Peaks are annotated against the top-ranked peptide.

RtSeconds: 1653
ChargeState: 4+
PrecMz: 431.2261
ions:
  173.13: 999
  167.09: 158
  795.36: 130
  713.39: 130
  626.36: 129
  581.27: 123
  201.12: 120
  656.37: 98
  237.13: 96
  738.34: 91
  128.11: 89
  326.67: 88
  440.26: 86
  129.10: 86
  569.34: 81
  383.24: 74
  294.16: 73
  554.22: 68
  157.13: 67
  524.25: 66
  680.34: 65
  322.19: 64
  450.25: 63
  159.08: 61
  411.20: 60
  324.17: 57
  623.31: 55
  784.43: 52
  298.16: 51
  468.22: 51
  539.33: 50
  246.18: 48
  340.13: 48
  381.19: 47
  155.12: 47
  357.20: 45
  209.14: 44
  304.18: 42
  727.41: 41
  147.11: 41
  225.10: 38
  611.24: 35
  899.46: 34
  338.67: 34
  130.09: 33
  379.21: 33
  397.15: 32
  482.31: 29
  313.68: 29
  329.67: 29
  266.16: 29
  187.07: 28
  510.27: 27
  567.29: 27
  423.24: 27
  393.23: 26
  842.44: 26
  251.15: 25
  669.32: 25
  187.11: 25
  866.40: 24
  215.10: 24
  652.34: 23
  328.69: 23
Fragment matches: 129.10 -> y1-H2O, 130.09 -> y1-NH3, 147.11 -> y1, 159.08 -> int. AS, 173.13 -> a2, 187.07 -> int. DA, 187.11 -> int. SV, 201.12 -> b2, 215.10 -> int. DV, 225.10 -> int. HS, 246.18 -> y2, 251.15 -> int. IH, 266.16 -> int. VH(+57.02)-CO, 294.16 -> int. VH(+57.02), 313.68 -> y5++, 322.19 -> int. AIH, 340.13 -> int. HSD, 357.20 -> y6++, 381.19 -> int. SVH(+57.02), 393.23 -> int. VH(+57.02)V, 423.24 -> y3-NH3, 440.26 -> y3, 468.22 -> int. SSVH(+57.02), 539.33 -> y4, 626.36 -> y5, 669.32 -> y12++, 713.39 -> y6, 784.43 -> y7, 899.46 -> y8
Best hit: TVAIHSDVDASSVH(+57.02)VK (moderate, 65%)

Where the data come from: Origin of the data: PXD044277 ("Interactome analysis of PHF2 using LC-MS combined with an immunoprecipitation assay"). The material is from Homo sapiens. Experimental condition: strain: HepG2; material: cells; genotype: overexpression of Flag/SBP-tagged PHF2; extract: streptavidin affinity pull-down; treatment: bait: Flag/SBP-PHF2. The peptides result from digestion with trypsin. The peptide ions were fragmented by HCD; the mass spectrometer was Q Exactive.